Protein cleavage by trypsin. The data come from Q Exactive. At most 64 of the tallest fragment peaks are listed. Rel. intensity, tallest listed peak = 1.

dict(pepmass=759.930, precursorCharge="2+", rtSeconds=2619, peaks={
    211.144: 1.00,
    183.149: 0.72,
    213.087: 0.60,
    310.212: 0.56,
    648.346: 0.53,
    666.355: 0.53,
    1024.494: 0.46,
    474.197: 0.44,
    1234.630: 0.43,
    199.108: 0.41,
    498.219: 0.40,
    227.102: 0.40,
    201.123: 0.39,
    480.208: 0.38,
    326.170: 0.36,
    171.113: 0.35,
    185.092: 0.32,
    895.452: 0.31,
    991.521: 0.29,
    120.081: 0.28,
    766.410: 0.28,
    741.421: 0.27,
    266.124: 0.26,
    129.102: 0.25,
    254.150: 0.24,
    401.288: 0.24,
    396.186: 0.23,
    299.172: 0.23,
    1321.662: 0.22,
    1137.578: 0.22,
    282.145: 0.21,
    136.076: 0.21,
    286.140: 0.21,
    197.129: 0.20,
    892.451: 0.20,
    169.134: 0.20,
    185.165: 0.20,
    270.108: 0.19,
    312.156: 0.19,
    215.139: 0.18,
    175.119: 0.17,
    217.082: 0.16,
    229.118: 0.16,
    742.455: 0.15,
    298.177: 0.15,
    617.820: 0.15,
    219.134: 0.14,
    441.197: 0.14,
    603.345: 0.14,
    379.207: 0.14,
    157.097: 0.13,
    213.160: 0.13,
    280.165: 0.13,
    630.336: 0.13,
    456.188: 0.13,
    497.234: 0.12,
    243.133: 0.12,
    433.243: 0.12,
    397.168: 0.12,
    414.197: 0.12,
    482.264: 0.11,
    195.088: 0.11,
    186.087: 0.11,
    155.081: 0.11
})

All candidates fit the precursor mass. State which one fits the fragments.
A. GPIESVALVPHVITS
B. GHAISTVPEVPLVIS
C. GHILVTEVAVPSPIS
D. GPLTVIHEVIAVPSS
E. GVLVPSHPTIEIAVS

Choice B, GHAISTVPEVPLVIS.

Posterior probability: 99%
Peak labels: b2+ 195.088, y2-H2O+ 201.123, y2+ 219.134, b3+ 266.124, b4+ 379.207, b7-H2O+ 648.346, b7+ 666.355, b9+ 892.451, b10+ 991.521